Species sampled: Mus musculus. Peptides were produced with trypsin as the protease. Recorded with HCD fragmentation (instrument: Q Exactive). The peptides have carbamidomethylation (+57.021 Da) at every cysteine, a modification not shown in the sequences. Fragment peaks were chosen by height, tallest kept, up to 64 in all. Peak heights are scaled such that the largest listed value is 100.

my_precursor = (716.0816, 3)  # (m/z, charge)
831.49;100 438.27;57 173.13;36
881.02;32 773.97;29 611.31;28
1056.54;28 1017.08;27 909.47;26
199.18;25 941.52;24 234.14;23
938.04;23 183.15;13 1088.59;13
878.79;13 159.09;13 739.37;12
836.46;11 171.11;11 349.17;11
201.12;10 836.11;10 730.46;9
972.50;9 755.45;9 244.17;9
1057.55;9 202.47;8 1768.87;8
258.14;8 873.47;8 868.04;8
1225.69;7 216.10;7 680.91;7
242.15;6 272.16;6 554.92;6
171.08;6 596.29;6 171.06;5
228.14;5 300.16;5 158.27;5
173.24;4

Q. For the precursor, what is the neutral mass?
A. The neutral mass is 2145.223 Da, from (m/z − 1.00728) × 3.

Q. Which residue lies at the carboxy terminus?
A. Lysine, symbol K.

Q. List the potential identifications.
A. LGTNVDSVLQAVIERIPPPK
Estimated confidence: 0.99
Alternative assignments: n/a

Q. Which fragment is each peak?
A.
b2: 171.11
internal TN: 216.10
y2: 244.17
b3: 272.16
y4: 438.27
y12 2+: 680.91
y13 2+: 730.46
y14 2+: 773.97
y15 2+: 831.49
y16 2+: 881.02
y17 2+: 938.04
y19 2+: 1017.08

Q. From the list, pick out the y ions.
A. y2, y4, y12, y13, y14, y15, y16, y17 and y19.

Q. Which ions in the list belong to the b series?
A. b2 and b3.

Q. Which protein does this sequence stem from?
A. Translation factor Guf1, mitochondrial (Guf1, Q8C3X4), residues 210 to 229.

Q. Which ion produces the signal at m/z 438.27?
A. The peak at m/z 438.27 belongs to y4, i.e. the last 4 residues (PPPK), charge 1+.